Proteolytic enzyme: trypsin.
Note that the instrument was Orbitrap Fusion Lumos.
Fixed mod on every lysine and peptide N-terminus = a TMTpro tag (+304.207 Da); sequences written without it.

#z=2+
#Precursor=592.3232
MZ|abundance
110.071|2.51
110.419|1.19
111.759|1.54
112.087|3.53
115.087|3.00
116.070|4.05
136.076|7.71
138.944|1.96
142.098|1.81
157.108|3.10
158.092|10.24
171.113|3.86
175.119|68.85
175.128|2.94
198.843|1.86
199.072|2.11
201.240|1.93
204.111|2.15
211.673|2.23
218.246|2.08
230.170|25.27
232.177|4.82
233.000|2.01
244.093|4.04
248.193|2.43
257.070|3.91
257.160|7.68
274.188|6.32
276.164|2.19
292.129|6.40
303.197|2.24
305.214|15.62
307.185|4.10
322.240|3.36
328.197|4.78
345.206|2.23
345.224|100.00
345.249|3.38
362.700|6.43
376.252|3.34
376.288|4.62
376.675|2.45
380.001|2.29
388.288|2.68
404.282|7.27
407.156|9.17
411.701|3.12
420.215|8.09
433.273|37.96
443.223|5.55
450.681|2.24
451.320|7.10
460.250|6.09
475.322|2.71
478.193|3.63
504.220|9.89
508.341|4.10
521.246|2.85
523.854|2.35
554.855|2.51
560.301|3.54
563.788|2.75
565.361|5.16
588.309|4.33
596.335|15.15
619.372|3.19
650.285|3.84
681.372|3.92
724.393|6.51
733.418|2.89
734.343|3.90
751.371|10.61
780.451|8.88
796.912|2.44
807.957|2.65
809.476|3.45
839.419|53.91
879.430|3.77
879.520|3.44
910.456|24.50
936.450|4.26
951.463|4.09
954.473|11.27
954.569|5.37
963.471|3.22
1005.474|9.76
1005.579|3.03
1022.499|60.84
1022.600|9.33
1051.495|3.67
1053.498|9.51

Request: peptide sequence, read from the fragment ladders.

Given a precursor m/z of 592.3232 and a charge of 2+, the neutral mass equals 1182.632 Da.

y ladder, read from the C-terminal end, beginning with water plus a proton (19.018):
y1 175.119: +156.101 = R
y2 274.188: +99.069 = V
y3 345.224: +71.036 = A
y4 460.250: +115.026 = D
y5 588.309: +128.059 = Q
y6 751.371: +163.062 = Y
The last y ion falls 432.27 short of MH+, which corresponds to Q with the terminal +304.21

b ladder, read from the N-terminal end, beginning with a proton (1.007):
b1 433.273: +432.266 = Q with the terminal +304.21
b2 596.335: +163.062 = Y
b3 724.393: +128.058 = Q
b4 839.419: +115.026 = D
b5 910.456: +71.037 = A
Remaining mass between the last b ion and MH+ - H2O: 255.17 = tentatively R + V, order unknown

The matching peptide is QYQDAVR; 1182.632 Da is its calculated mass.

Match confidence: 0.99
Ion assignments: 112.087: Imm-R-NH3, 136.076: Imm-Y, 157.108: y1-H2O+, 158.092: y1-NH3+, 171.113: internal-AV, 175.119: y1+, 244.093: internal-QD, 257.160: y2-NH3+, 274.188: y2+, 292.129: internal-YQ, 305.214: whole tag, 328.197: y3-NH3+, 345.224: y3+, 407.156: internal-YQD, 433.273: b1+, 443.223: y4-NH3+, 460.250: y4+, 478.193: internal-YQDA, 588.309: y5+, 596.335: b2+, 724.393: b3+, 734.343: y6-NH3+, 751.371: y6+, 839.419: b4+, 910.456: b5+